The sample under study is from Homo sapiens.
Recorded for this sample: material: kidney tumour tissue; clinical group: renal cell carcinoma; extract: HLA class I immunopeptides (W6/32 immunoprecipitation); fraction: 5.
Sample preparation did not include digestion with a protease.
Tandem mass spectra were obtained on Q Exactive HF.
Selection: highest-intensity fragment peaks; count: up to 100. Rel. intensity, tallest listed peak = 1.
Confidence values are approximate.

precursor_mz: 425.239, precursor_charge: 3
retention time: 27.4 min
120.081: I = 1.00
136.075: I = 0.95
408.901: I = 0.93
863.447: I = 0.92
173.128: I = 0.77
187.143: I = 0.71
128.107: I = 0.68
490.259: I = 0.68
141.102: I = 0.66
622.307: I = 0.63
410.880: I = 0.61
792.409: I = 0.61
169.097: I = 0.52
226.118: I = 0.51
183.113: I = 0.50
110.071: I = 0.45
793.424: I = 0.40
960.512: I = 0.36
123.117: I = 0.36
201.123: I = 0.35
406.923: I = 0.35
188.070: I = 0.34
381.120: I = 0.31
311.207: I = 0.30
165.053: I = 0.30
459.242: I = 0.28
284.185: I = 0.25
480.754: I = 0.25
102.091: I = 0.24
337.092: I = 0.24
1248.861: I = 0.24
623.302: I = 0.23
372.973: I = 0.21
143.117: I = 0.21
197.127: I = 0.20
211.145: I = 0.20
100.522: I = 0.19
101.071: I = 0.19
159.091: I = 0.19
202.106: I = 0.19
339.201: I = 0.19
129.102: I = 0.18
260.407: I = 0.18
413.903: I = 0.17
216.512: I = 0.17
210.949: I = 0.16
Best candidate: VTLPAGIYHRF
Probability correct: 99%
Molecular formula: C61H92N16O14 | Calculated monoisotopic mass: 1272.6979 Da | Bond coverage: 6 of 10 | Protein: Acireductone dioxygenase (ADI1, Q9BV57) | Taxon: Homo sapiens | Residues whose order the peaks leave open: V1-T2, G6-I7, H9-F11
Fragment assignments: 120.081 immonium F, 136.075 immonium Y, 863.447 y7+, 173.128 a2+, 622.307 y4+, 792.409 y6+, 226.118 internal PAG, 183.113 b2-H2O+, 110.071 immonium H, 960.512 y8+, 201.123 b2+, 459.242 y3+, 480.754 y8++, 339.201 internal LPAG